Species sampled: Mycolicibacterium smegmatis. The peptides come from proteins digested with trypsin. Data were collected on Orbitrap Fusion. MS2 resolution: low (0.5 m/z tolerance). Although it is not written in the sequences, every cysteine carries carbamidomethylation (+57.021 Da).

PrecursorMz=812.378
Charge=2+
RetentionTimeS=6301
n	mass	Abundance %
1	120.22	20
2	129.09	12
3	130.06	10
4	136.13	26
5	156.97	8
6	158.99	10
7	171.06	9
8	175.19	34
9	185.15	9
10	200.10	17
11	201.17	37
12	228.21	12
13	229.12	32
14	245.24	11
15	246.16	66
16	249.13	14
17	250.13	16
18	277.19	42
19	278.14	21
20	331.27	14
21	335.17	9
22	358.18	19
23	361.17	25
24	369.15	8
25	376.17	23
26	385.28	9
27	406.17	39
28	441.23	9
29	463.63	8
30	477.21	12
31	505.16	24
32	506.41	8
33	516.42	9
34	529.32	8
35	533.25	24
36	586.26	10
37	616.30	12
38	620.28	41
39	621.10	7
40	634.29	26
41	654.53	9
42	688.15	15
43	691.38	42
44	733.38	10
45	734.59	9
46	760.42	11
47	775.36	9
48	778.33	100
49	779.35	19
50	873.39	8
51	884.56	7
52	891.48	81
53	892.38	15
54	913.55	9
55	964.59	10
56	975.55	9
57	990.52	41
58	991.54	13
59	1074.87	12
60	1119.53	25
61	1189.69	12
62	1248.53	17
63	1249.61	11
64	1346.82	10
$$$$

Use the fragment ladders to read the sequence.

At charge 2+, a precursor m/z of 812.378 gives a neutral mass of 1622.741 Da.

y series read C-terminus first; origin at water plus a proton (19.018):
y1 175.19: +156.17 = R
y2 246.16: +70.97 = A
y3 361.17: +115.01 = D
y5 533.25: +172.08 = tentatively A + T, or D + G, order unknown
y6 620.28: +87.03 = S
y7 691.38: +71.10 = A
y8 778.33: +86.95 = S
y9 891.48: +113.15 = L/I
y10 990.52: +99.04 = V
y11 1119.53: +129.01 = E
y12 1248.53: +129.00 = E
Subtracting the last y ion from MH+: 375.22 = a stretch that the mass alone does not identify

The b series is read from the N-terminus and starts from a proton (1.007):
b2 229.12: +228.11 = tentatively D + L/I, or E + V, or M + P, or N + N, order unknown
b3 376.17: +147.05 = F
b4 505.16: +128.99 = E
b5 634.29: +129.13 = E
b6 733.38: +99.09 = V

These singly charged ions give only part of the sequence: [gap 228.11]FEEVLSAS[gap 172.08]DAR. Read L as L or I.

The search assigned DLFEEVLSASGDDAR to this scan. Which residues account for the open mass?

DL accounts for the 228.11 gap (calc. 228.111).
GD accounts for the 172.08 gap (calc. 172.048).
Whole peptide: calculated 1622.742 Da, measured 1622.741.

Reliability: firm
Fragment annotation: Imm-F = 120.22, y1 = 175.19, a2 = 201.17, y2-18 = 228.21, b2 = 229.12, y2 = 246.16, b3-18 = 358.18, y3 = 361.17, b3 = 376.17, a4 = 477.21, b4 = 505.16, y5 = 533.25, b5-18 = 616.30, y6 = 620.28, y6+i = 621.10, b5 = 634.29, y7 = 691.38, b6 = 733.38, y8 = 778.33, y8+i = 779.35, y9-18 = 873.39, y9 = 891.48, y9+i = 892.38, y10 = 990.52, y10+i = 991.54, y11 = 1119.53, y12 = 1248.53, y12+i = 1249.61